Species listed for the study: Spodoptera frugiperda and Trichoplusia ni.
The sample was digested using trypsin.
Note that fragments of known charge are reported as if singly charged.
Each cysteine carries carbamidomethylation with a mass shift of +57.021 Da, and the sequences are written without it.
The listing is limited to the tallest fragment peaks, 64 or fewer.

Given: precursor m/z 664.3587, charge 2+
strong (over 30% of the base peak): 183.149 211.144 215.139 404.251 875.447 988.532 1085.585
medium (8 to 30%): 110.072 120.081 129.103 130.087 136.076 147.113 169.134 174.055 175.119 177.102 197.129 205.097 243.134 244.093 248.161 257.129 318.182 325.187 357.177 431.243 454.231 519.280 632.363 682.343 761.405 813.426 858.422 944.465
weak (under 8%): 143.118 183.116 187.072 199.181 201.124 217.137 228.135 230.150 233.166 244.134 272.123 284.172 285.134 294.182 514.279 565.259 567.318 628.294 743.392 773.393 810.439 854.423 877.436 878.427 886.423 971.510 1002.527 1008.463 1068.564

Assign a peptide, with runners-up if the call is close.
1) LEPLNEIDGVTK (confidence 0.99)

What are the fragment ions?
[(129.10, "y1-H2O"), (130.09, "y1-NH3"), (147.11, "y1"), (183.15, "internal PL-CO"), (201.12, "internal VT"), (211.14, "internal PL"), (215.14, "a2"), (228.14, "internal LN"), (230.15, "y2-H2O"), (243.13, "b2"), (244.09, "internal NE"), (248.16, "y2"), (272.12, "internal DGV"), (325.19, "internal PLN"), (357.18, "internal LNE"), (404.25, "y4"), (454.23, "internal EPLN"), (519.28, "y5"), (567.32, "b5"), (632.36, "y6"), (682.34, "internal PLNEID"), (743.39, "y7-H2O"), (761.41, "y7"), (858.42, "y8-NH3"), (875.45, "y8"), (971.51, "y9-NH3"), (988.53, "y9"), (1068.56, "y10-NH3"), (1085.59, "y10")]